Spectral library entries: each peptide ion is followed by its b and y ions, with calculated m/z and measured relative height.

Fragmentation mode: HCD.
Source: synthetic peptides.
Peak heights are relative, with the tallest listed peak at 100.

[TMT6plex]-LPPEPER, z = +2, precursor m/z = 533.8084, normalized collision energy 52
(175.119, 100) <y1+>
(304.162, 3) <y2+>
(343.254, 87) <b1+>
(401.214, 72) <y3+>
(440.307, 9) <b2+>
(530.257, 4) <y4+>
(627.310, 22) <y5+>
(666.402, 6) <b4+>
(724.362, 24) <y6+>

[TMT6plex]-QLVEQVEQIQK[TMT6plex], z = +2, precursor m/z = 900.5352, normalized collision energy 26
(358.229, 79) <b1+>
(376.276, 79) <y1+>
(471.313, 74) <b2+>
(487.298, 4) <y6++>
(504.334, 82) <y2+>
(570.381, 100) <b3+>
(617.418, 40) <y3+>
(699.424, 68) <b4+>
(745.477, 51) <y4+>
(827.482, 52) <b5+>
(874.520, 67) <y5+>
(926.551, 60) <b6+>
(973.588, 46) <y6+>
(1055.593, 57) <b7+>
(1101.646, 50) <y7+>
(1183.652, 40) <b8+>
(1230.689, 96) <y8+>
(1296.736, 56) <b9+>
(1329.758, 56) <y9+>
(1424.795, 40) <b10+>
(1442.842, 64) <y10+>

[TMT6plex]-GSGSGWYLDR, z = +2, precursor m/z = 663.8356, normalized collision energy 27
(175.119, 100) <y1+>
(287.192, 6) <b1+>
(290.146, 4) <y2+>
(374.224, 4) <b2+>
(403.230, 2) <y3+>
(431.245, 2) <b3+>
(518.277, 4) <b4+>
(575.299, 7) <b5+>
(761.378, 16) <b6+>
(896.426, 2) <y7+>
(924.441, 12) <b7+>
(1037.525, 5) <b8+>
(1152.552, 26) <b9+>

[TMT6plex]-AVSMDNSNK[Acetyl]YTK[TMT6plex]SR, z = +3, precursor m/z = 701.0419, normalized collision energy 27
(175.119, 9) <y1+>
(262.151, 4) <y2+>
(301.207, 20) <b1+>
(360.732, 6) <y4++>
(400.276, 16) <b2+>
(442.264, 4) <y5++>
(487.308, 3) <b3+>
(527.316, 4) <y6++>
(584.338, 5) <y7++>
(609.803, 21) <b9++>
(618.348, 2) <b4+>
(627.854, 7) <y8++>
(684.875, 100) <y9++>
(720.457, 4) <y4+>
(733.375, 43) <b5+>
(807.909, 4) <y11++>
(847.418, 2) <b6+>
(851.425, 14) <y12++>
(900.959, 13) <y13++>
(964.003, 6) <b13++>

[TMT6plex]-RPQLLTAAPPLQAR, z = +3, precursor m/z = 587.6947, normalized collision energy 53
(175.119, 100) <y1+>
(193.639, 8) <b1++>
(246.156, 19) <y2+>
(306.195, 42) <b3++>
(362.737, 28) <b4++>
(374.215, 17) <y3+>
(386.271, 33) <b1+>
(419.279, 37) <b5++>
(469.803, 60) <b6++>
(483.324, 69) <b2+>
(487.299, 22) <y4+>
(505.321, 52) <b7++>
(540.840, 22) <b8++>
(584.352, 60) <y5+>
(611.383, 17) <b3+>
(681.404, 30) <y6+>
(724.467, 9) <b4+>
(752.441, 8) <y7+>
(823.478, 7) <y8+>
(837.551, 3) <b5+>
(924.526, 4) <y9+>
(938.598, 9) <b6+>
(1009.636, 4) <b7+>

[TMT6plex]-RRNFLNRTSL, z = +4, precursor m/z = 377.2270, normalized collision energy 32
(132.102, 90) <y1+>
(181.462, 26) <b2+++>
(219.134, 39) <y2+>
(219.477, 71) <b3+++>
(268.499, 39) <b4+++>
(271.690, 16) <b2++>
(306.194, 32) <b5+++>
(328.711, 26) <b3++>
(344.208, 58) <b6+++>
(386.271, 10) <b1+>
(396.242, 42) <b7+++>
(402.246, 29) <b4++>
(429.925, 29) <b8+++>
(458.788, 35) <b5++>
(458.935, 42) <b9+++>
(476.283, 32) <y4+>
(515.809, 68) <b6++>
(590.326, 100) <y5+>
(703.410, 29) <y6+>
(850.478, 16) <y7+>

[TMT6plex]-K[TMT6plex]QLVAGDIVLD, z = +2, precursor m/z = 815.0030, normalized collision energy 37
(247.129, 2) <y2+>
(499.842, 5) <b5++>
(528.352, 3) <b6++>
(585.866, 100) <b7++>
(587.428, 2) <b1+>
(642.408, 16) <b8++>
(691.942, 5) <b9++>
(715.487, 2) <b2+>
(828.571, 2) <b3+>
(927.639, 2) <b4+>
(1170.725, 6) <b7+>
(1283.809, 1) <b8+>

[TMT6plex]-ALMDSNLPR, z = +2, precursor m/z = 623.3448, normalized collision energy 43
(175.119, 35) <y1+>
(272.172, 60) <y2+>
(301.207, 70) <b1+>
(385.256, 11) <y3+>
(414.291, 52) <b2+>
(499.299, 4) <y4+>
(545.332, 27) <b3+>
(586.331, 100) <y5+>
(660.359, 73) <b4+>
(701.358, 10) <y6+>
(747.391, 33) <b5+>
(832.398, 12) <y7+>
(861.434, 53) <b6+>
(945.482, 10) <y8+>
(974.518, 4) <b7+>

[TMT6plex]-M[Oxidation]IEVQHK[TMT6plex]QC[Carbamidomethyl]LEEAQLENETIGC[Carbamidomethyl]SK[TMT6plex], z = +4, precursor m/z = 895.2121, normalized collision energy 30
(376.276, 9) <y1+>
(463.308, 19) <y2+>
(623.338, 19) <y3+>
(624.336, 9) <b11+++>
(667.350, 6) <b12+++>
(670.892, 3) <b7++>
(680.360, 100) <y4+>
(691.029, 9) <b13+++>
(733.715, 22) <b14+++>
(771.410, 6) <b15+++>
(793.444, 31) <y5+>
(814.424, 12) <b16+++>
(846.459, 3) <b5+>
(852.438, 6) <b17+++>
(871.478, 3) <b10++>
(894.492, 19) <y6+>
(929.135, 6) <b19+++>
(936.000, 3) <b11++>
(1000.521, 6) <b12++>
(1023.534, 6) <y7+>
(1036.039, 9) <b13++>
(1100.069, 12) <b14++>
(1137.577, 9) <y8+>
(1156.611, 6) <b15++>
(1221.132, 6) <b16++>
(1266.620, 6) <y9+>

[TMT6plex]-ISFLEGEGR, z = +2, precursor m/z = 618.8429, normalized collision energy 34
(175.119, 34) <y1+>
(232.140, 100) <y2+>
(343.254, 45) <b1+>
(361.183, 3) <y3+>
(418.204, 69) <y4+>
(430.286, 35) <b2+>
(547.247, 11) <y5+>
(577.355, 59) <b3+>
(660.331, 13) <y6+>
(690.439, 47) <b4+>
(807.400, 17) <y7+>
(819.481, 44) <b5+>
(876.503, 29) <b6+>
(894.432, 78) <y8+>
(1005.545, 30) <b7+>

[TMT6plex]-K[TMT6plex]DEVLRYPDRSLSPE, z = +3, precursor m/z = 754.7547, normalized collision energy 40
(148.060, 4) <y1+>
(245.113, 100) <y2+>
(294.218, 2) <b1++>
(332.145, 14) <y3+>
(351.731, 35) <b2++>
(416.252, 28) <b3++>
(465.787, 14) <b4++>
(522.329, 11) <b5++>
(532.261, 2) <y5+>
(587.428, 6) <b1+>
(600.379, 14) <b6++>
(610.307, 2) <y10++>
(666.849, 1) <y11++>
(681.911, 2) <b7++>
(688.362, 37) <y6+>
(702.455, 34) <b2+>
(716.383, 15) <y12++>
(780.904, 27) <y13++>
(787.951, 22) <b9++>
(831.498, 7) <b3+>
(838.418, 2) <y14++>
(866.001, 2) <b10++>
(900.442, 15) <y8+>
(909.517, 2) <b11++>
(930.566, 3) <b4+>
(1043.650, 3) <b5+>
(1063.505, 11) <y9+>